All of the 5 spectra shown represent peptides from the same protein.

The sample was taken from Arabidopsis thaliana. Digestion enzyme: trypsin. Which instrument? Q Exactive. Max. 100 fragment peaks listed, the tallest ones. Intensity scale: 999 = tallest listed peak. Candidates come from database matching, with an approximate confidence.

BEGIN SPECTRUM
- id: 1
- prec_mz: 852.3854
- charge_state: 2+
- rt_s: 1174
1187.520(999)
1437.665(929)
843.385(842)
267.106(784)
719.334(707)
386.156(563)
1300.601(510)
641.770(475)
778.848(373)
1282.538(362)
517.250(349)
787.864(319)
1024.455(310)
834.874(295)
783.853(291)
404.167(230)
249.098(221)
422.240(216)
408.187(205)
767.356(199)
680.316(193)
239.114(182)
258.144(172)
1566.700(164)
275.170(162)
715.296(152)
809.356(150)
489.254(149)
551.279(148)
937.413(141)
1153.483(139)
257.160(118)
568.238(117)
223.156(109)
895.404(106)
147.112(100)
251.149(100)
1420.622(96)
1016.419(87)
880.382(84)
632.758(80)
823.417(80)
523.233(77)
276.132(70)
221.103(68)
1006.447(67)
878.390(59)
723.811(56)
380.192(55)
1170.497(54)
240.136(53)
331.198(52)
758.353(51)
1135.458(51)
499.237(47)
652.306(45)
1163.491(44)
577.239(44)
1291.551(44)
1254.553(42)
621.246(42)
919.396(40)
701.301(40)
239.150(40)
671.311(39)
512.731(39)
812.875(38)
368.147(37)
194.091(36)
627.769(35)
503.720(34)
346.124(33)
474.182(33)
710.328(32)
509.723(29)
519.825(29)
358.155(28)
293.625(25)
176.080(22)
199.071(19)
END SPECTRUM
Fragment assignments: y1 (147.112); internal HI-CO (223.156); a2 (239.114); b2-H2O (249.098); internal HI (251.149); y2-H2O (257.160); y2-NH3 (258.144); b2 (267.106); y2 (275.170); internal FQ (276.132); internal SEE (346.124); internal EHI (380.192); b3-H2O (386.156); b3 (404.167); y3 (422.240); internal EQSE (474.182); a4 (489.254); b4-H2O (499.237); b8-H2O++ (503.720); b8++ (512.731); b4 (517.250); y4 (551.279); b9-H2O++ (568.238); b9++ (577.239); b10-H2O++ (632.758); b10++ (641.770); b5 (680.316); y11-H2O++ (710.328); b11++ (715.296); y11++ (719.334); y6 (767.356); y12++ (783.853); b6 (809.356); p-H2O++ (843.385); y7-NH3 (878.390); y7 (895.404); b7-H2O (919.396); b7 (937.413); b8-H2O (1006.447); b8 (1024.455); b9 (1153.483); y9-NH3 (1170.497); y9 (1187.520); b10 (1282.538); y10 (1300.601); y11-NH3 (1420.622); y11 (1437.665); y12 (1566.700)
Best candidate: HEHIYEQSEEFQK
Conf.: 0.99
Could also be: n/a

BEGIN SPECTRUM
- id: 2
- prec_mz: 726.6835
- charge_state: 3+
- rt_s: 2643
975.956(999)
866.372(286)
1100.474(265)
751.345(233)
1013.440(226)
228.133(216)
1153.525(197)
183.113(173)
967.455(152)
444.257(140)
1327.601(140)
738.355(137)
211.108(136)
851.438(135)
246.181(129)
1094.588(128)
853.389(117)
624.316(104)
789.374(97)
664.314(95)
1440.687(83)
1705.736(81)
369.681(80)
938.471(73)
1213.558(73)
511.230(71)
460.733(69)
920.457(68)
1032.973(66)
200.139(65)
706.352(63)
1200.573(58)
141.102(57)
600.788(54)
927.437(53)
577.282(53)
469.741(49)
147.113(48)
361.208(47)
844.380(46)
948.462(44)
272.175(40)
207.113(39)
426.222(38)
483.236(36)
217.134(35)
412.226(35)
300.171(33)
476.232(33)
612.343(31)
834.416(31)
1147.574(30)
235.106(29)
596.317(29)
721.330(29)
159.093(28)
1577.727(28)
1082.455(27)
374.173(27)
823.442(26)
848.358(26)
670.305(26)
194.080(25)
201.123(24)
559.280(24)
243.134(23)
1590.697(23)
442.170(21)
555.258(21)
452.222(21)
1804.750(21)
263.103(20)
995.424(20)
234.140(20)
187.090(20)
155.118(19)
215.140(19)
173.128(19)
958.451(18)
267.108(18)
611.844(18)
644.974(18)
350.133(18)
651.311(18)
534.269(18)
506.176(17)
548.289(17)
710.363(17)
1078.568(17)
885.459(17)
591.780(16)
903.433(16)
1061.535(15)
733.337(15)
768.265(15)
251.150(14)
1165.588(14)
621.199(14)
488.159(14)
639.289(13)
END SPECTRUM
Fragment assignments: y1 (147.113); internal LS-CO (173.128); internal LS-H2O (183.113); a2 (200.139); internal LS (201.123); internal SF-CO (207.113); b2-NH3 (211.108); b2 (228.133); internal SF (235.106); y2 (246.181); internal HL (251.150); internal FD (263.103); internal EH (267.108); internal SFD (350.133); y3 (361.208); b6++ (369.681); internal PFE (374.173); b7++ (426.222); y4 (476.232); internal PFEH (511.230); y5 (577.282); internal PFEHL (624.316); y6 (664.314); a6 (710.363); b6-NH3 (721.330); y7-H2O (733.337); b6 (738.355); y7 (751.345); y14++ (789.374); a7 (823.442); b7-NH3 (834.416); y8-H2O (848.358); b7 (851.438); y8 (866.372); y16++ (927.437); b8-NH3 (948.462); y17++ (975.956); y9-H2O (995.424); y9 (1013.440); y18++ (1032.973); b9-NH3 (1061.535); b9 (1078.568); y10-H2O (1082.455); y10 (1100.474); b10 (1165.588); y11 (1213.558); y12 (1327.601); y13 (1440.687); y14 (1577.727)
Best candidate: LNPFEHLNLSFDSSTDDVK
Conf.: 0.99
Could also be: n/a
Probably mixed in: LWGENFFDPATR (2+), giving b2 (300.171); y4 (444.257); y5 (559.280); y6 (706.352); y8 (967.455); y10 (1153.525)

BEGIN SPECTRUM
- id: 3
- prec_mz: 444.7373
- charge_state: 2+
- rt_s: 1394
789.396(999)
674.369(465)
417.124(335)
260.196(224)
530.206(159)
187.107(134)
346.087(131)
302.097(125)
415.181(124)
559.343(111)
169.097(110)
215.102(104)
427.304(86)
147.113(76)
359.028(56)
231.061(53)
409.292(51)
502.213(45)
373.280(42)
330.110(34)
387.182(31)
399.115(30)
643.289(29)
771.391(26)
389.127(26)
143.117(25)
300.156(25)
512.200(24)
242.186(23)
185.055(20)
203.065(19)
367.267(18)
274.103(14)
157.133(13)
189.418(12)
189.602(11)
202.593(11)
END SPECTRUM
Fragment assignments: y1 (147.113); a2 (187.107); internal DD-CO (203.065); b2 (215.102); internal DD (231.061); y2-H2O (242.186); y2 (260.196); internal DAI (300.156); internal DDA (302.097); internal DDD (346.087); y3 (373.280); internal DDAI (415.181); internal DDDA (417.124); y5 (559.343); y6 (674.369); y7-H2O (771.391); y7 (789.396)
Best candidate: VDDDAILK
Conf.: 0.99
Could also be: n/a

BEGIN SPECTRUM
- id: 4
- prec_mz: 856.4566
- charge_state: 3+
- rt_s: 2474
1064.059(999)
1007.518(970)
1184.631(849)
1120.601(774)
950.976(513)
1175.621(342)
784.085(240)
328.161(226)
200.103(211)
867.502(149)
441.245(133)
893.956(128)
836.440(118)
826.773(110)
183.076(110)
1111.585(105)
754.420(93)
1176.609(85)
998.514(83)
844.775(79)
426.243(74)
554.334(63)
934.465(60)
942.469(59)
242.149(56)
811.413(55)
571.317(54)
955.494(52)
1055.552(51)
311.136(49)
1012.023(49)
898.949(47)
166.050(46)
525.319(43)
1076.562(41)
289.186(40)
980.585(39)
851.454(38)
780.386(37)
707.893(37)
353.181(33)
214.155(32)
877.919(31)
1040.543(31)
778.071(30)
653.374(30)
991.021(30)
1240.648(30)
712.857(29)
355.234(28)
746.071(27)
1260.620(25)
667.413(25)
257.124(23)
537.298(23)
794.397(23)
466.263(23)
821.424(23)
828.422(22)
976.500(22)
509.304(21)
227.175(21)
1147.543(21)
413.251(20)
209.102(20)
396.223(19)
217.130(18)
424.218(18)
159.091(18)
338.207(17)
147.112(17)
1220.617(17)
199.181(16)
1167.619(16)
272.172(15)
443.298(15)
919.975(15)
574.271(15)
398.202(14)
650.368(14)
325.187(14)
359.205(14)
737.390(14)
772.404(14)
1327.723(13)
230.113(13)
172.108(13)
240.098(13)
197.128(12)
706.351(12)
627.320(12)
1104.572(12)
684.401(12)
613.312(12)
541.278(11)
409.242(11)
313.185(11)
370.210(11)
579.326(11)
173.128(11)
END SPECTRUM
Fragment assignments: y1 (147.112); a2 (172.108); b2-NH3 (183.076); internal LL-CO (199.181); b2 (200.103); internal HA (209.102); internal QL-CO (214.155); internal LL (227.175); internal TQ (230.113); internal QL (242.149); internal QQ (257.124); y3 (289.186); b3-NH3 (311.136); b3 (328.161); internal QLL (355.234); internal QQL (370.210); a4 (413.251); b4-NH3 (424.218); y4 (426.243); b4 (441.245); y5 (525.319); b5-NH3 (537.298); b5 (554.334); y6 (653.374); b6 (667.413); y12++ (707.893); b12++ (712.857); y7-NH3 (737.390); y7 (754.420); y13++ (772.404); b13++ (794.397); y14++ (836.440); y8 (867.502); y15++ (893.956); y16-NH3++ (942.469); y16++ (950.976); y9 (980.585); y17-H2O++ (998.514); y17++ (1007.518); y18-NH3++ (1055.552); y18++ (1064.059); y19-H2O++ (1111.585); y19++ (1120.601); y20++ (1184.631)
Best candidate: AQQLLLNDQERDYILTQVHAAK
Conf.: 0.99
Could also be: n/a

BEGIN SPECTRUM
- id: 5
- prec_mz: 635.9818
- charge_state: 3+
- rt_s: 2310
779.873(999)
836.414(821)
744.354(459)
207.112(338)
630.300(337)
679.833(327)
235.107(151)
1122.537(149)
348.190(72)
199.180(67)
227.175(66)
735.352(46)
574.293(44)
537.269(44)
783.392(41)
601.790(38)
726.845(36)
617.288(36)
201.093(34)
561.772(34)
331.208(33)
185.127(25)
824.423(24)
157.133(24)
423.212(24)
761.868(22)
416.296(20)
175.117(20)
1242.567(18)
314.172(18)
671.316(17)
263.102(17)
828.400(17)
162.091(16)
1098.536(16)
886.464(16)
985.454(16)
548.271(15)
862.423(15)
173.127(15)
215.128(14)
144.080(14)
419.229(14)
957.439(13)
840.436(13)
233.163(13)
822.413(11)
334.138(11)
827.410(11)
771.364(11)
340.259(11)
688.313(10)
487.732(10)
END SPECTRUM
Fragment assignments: internal LA-CO (157.133); y1 (175.117); internal LA (185.127); a2 (207.112); b2 (235.107); internal LAE (314.172); y3 (331.208); b3 (348.190); b4 (419.229); y7++ (423.212); y8++ (487.732); y9++ (537.269); b5 (548.271); y5 (574.293); y10++ (601.790); y11++ (630.300); y12++ (679.833); y13-H2O++ (735.352); y13++ (744.354); y14-NH3++ (771.364); y14++ (779.873); y7-H2O (827.410); y7-NH3 (828.400); y15++ (836.414); y8-NH3 (957.439); y11-NH3 (1242.567)
Best candidate: SFLAEVGEVERDNEVGR
Conf.: 0.99
Could also be: n/a

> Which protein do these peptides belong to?
Chaperone DnaJ-domain superfamily protein (At5g22080, Q9C580).

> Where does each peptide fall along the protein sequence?
VDDDAILK (6-13), SFLAEVGEVERDNEVGR (14-30), LNPFEHLNLSFDSSTDDVK (37-55), AQQLLLNDQERDYILTQVHAAK (85-106), HEHIYEQSEEFQK (134-146).

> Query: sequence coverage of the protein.
Of 246 residues, they cover 79 (32%).